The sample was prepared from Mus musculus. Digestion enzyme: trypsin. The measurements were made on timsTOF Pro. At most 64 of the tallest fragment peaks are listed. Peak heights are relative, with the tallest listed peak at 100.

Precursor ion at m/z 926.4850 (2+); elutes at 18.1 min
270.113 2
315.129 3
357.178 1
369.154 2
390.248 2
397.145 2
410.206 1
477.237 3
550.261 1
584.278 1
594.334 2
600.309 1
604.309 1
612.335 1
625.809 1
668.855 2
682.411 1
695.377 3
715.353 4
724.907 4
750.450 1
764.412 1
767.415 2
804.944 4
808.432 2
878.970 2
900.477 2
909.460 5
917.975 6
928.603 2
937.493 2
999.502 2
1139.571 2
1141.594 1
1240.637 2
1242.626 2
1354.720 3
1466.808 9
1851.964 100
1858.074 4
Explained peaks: y4 at 477.237 | y11 at 1240.637 | y13 at 1466.808 | y15++ at 804.944 | b3 at 315.129 | b6 at 612.335 | y8-NH3 at 937.493 | y12-NH3++ at 668.855 | y13-H2O++ at 724.907 | b7-H2O at 695.377 | parent-NH3++ at 917.975 | parent at 1851.964
Sequence: ENAALLTANGLH[Carbamidomethyl]LSQSR, 35%
Measured neutral mass: 1850.955 Da